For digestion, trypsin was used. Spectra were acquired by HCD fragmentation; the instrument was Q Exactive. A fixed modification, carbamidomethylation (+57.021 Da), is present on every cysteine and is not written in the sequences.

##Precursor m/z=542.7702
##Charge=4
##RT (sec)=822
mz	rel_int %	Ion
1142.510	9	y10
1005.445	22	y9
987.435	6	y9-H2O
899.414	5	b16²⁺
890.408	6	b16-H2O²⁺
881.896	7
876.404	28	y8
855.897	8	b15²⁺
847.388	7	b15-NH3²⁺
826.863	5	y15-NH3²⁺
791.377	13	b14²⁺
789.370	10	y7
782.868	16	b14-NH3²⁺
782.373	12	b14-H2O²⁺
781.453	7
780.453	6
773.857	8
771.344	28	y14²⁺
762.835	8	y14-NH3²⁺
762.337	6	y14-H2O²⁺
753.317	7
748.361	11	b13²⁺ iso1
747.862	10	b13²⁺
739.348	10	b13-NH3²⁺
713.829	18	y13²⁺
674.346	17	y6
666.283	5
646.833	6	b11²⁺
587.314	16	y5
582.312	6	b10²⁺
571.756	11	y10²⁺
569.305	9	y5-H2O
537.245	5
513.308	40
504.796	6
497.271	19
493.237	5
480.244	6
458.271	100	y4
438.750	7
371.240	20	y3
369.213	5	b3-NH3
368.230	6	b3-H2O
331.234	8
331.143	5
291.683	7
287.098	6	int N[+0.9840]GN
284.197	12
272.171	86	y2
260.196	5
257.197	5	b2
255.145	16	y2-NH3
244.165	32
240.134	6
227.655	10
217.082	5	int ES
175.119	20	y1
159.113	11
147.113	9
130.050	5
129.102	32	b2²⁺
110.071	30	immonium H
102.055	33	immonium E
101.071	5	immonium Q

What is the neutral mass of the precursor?
2167.052 Da, from (m/z − 1.00728) × 4.

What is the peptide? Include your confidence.
KKEIQN[+0.9840]GNLHESDSESVPR (0.95)

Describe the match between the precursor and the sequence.
Expected m/z 542.7699; deviation +0.5 ppm.

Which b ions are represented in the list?
b2, b10, b11, b13, b14, b15 and b16.

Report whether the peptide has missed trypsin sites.
Total missed: 2 (after K1 and K2).